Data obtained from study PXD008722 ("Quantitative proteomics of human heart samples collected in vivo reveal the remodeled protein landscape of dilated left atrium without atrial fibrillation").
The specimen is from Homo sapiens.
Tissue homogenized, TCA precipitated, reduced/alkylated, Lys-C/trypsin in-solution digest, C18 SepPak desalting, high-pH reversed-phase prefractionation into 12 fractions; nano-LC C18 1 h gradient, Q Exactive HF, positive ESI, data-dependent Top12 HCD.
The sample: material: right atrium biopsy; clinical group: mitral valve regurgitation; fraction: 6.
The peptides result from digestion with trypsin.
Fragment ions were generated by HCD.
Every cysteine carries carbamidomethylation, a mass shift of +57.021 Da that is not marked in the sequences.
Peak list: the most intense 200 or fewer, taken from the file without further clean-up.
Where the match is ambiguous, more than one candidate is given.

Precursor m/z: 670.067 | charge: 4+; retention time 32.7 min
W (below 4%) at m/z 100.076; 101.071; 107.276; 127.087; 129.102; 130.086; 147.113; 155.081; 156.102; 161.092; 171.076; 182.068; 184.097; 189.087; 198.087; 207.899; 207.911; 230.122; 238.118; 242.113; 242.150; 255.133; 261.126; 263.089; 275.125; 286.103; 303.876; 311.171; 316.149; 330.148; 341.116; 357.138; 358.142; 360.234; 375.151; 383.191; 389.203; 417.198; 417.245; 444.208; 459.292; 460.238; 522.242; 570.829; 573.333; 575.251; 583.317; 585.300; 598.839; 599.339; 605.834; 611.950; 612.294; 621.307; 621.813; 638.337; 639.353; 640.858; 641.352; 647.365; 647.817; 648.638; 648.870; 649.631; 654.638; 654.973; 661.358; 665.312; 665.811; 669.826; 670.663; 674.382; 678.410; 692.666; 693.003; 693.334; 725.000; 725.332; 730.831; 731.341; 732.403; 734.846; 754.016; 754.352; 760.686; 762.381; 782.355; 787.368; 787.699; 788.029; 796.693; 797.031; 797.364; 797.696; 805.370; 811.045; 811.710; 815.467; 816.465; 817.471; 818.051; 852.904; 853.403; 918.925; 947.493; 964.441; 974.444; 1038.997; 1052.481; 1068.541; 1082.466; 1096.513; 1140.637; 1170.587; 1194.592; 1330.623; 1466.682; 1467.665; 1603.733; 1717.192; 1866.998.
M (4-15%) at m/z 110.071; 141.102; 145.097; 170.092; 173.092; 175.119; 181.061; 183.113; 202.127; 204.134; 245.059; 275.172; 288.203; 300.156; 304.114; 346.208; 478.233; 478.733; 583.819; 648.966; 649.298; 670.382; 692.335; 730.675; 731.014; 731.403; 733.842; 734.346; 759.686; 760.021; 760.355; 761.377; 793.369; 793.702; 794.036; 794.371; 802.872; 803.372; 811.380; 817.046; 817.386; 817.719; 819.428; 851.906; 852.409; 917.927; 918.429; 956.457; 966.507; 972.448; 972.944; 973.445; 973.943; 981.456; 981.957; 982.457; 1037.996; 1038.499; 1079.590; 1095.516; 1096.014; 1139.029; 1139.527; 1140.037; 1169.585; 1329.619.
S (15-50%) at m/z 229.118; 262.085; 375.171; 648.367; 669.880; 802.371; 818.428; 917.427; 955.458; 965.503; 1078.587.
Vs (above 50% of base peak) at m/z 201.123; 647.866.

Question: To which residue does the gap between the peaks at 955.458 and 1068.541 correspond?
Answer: The interval measures 113.083 and matches leucine or isoleucine (L/I), residue mass 113.084.

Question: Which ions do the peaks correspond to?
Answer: 175.119 y(1), 288.203 y(2), 417.245 y(3), 761.377 y(6), 955.458 y(8), 478.233 y(8)++, 1068.541 y(9), 1169.585 y(10), 585.300 y(10)++, 1329.619 y(11), 665.312 y(11)++, 1466.682 y(12), 733.842 y(12)++, 1603.733 y(13), 802.371 y(13)++, 851.906 y(14)++, 917.427 y(15)++, 611.950 y(15)+++, 981.456 y(16)++, 654.638 y(16)+++, 1037.996 y(17)++, 692.335 y(17)+++, 1095.516 y(18)++, 730.675 y(18)+++, 1139.029 y(19)++, 759.686 y(19)+++, 793.369 y(20)+++, 817.046 y(21)+++, 229.118 b(2), 300.156 b(3), 972.448 y(16)-H2O++, 972.944 y(16)-NH3++, 383.191 b(4)-H2O, 201.123 a(2), 145.097 AT-CO internal, 155.081 AT-H2O internal, 161.092 TS-CO internal, 171.076 TS-H2O internal, 173.092 AT internal, 189.087 TS internal, 242.150 IQ internal, 262.085 CT internal, 275.125 HH internal, 286.103 TSD-H2O internal, 304.114 TSD internal, 316.149 SDI internal, 375.151 ATSD internal, 375.171 CTI internal, 417.198 TSDI internal, 444.208 SDIQ internal, 101.071 immonium Q, 110.071 immonium H, 202.127 a(2) iso1, 230.122 b(2) iso1, 263.089 CT internal iso1, 478.733 y(8)++ iso1, 654.973 y(16)+++ iso1, 665.811 y(11)++ iso1, 692.666 y(17)+++ iso1, 693.003 y(17)+++ iso2, 693.334 y(17)+++ iso3, 731.014 y(18)+++ iso1, 734.346 y(12)++ iso1, 734.846 y(12)++ iso2, 760.021 y(19)+++ iso1, 760.355 y(19)+++ iso2, 760.686 y(19)+++ iso3, 762.381 y(6) iso1, 793.702 y(20)+++ iso1, 794.036 y(20)+++ iso2, 794.371 y(20)+++ iso3, 802.872 y(13)++ iso1, 803.372 y(13)++ iso2, 817.386 y(21)+++ iso1, 817.719 y(21)+++ iso2, 818.051 y(21)+++ iso3, 852.409 y(14)++ iso1, 852.904 y(14)++ iso2, 853.403 y(14)++ iso3, 917.927 y(15)++ iso1, 918.429 y(15)++ iso2, 918.925 y(15)++ iso3, 956.457 y(8) iso1, 973.445 y(16)-NH3++ iso1, 973.943 y(16)-NH3++ iso2, 974.444 y(16)-NH3++ iso3, 981.957 y(16)++ iso1, 982.457 y(16)++ iso2, 1038.499 y(17)++ iso1, 1038.997 y(17)++ iso2, 1096.014 y(18)++ iso1, 1096.513 y(18)++ iso2, 1139.527 y(19)++ iso1, 1140.037 y(19)++ iso2, 1170.587 y(10) iso1, 1330.623 y(11) iso1

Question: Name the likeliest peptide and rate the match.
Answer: DLATSDIQMVHHCTIHGNTEELR
Confidence: firm